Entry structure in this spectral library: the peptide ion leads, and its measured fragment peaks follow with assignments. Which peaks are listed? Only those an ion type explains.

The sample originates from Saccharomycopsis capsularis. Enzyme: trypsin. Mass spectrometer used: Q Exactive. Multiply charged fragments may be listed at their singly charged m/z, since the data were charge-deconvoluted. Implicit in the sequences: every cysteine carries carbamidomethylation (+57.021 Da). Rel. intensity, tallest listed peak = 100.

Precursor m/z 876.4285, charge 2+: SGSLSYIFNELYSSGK
120.081 : 38 <imm F>
129.102 : 36 <y1-H2O>
130.087 : 14 <y1-NH3>
136.076 : 64 <imm Y>
145.061 : 32 <b2>
147.113 : 26 <y1>
173.128 : 37 <int SL-CO>
201.123 : 37 <int SL>
204.134 : 28 <y2>
214.082 : 72 <b3-H2O>
232.093 : 98 <b3>
244.092 : 36 <int NE>
251.103 : 22 <int SY>
262.119 : 17 <int FN>
291.166 : 37 <y3>
327.167 : 27 <b4-H2O>
357.177 : 14 <int NEL>
378.198 : 76 <y4>
391.162 : 15 <int FNE>
414.198 : 19 <b5-H2O>
541.259 : 49 <y5>
577.256 : 14 <b6-H2O>
654.349 : 36 <y6>
897.422 : 25 <y8>
1044.496 : 100 <y9>
1157.571 : 46 <y10>
1407.670 : 18 <y12>
Posterior probability: 99%

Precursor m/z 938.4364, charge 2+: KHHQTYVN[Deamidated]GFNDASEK
110.071 : 87 <imm H>
120.081 : 23 <imm F>
129.102 : 68 <y1-H2O>
130.086 : 9 <y1-NH3>
147.113 : 34 <y1>
258.144 : 31 <y2-H2O>
266.125 : 51 <int HQ>
266.159 : 51 <b2>
275.124 : 33 <int HH>
363.185 : 46 <y3>
385.213 : 37 <b3-H2O>
403.219 : 27 <b3>
416.216 : 9 <y4-H2O>
434.221 : 54 <y4>
663.292 : 12 <y6>
796.844 : 12 <y14-H2O^2>
867.379 : 100 <y8>
894.447 : 32 <b7>
929.415 : 10 <parent-H2O^2>
929.926 : 24 <parent-NH3^2>
982.402 : 64 <y9>
1009.478 : 35 <b8>
1081.460 : 19 <y10>
1345.571 : 33 <y12>
1456.603 : 13 <y13-NH3>
1610.693 : 70 <y14>
1747.752 : 52 <y15>
Posterior probability: 99%

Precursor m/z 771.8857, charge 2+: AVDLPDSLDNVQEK
129.102 : 3 <y1-H2O>
143.117 : 35 <a2>
147.112 : 4 <y1>
171.112 : 36 <b2>
185.091 : 2 <int PD-CO>
201.122 : 11 <int SL>
213.086 : 6 <int PD>
215.101 : 5 <int VD>
229.117 : 2 <int DL>
258.144 : 3 <a3>
276.154 : 2 <y2>
282.107 : 2 <int PDS-H2O>
286.138 : 100 <b3>
300.118 : 4 <int PDS>
371.227 : 9 <a4>
386.202 : 3 <y3-H2O>
387.185 : 3 <y3-NH3>
399.222 : 2 <b4>
404.210 : 3 <y3>
503.278 : 4 <y4>
528.228 : 4 <int PDSLD>
617.321 : 9 <y5>
732.348 : 8 <y6>
845.427 : 3 <y7>
932.461 : 10 <y8>
1047.490 : 7 <y9>
1126.534 : 4 <y10-H2O>
1144.540 : 59 <y10>
1257.618 : 3 <y11>
Posterior probability: 99%

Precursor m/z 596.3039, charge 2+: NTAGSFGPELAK
120.081 : 16 <imm F>
129.065 : 14 <int AG>
129.102 : 23 <y1-H2O>
147.112 : 18 <y1>
188.102 : 65 <a2>
198.087 : 31 <b2-H2O>
199.070 : 14 <b2-NH3>
216.097 : 100 <b2>
218.149 : 18 <y2>
227.101 : 23 <int PE>
269.124 : 14 <b3-H2O>
284.123 : 16 <int GPE>
331.233 : 12 <y3>
340.187 : 14 <int PEL>
557.329 : 14 <y5>
614.347 : 54 <y6>
761.415 : 33 <y7>
905.470 : 69 <y9>
976.505 : 50 <y10>
Posterior probability: 99%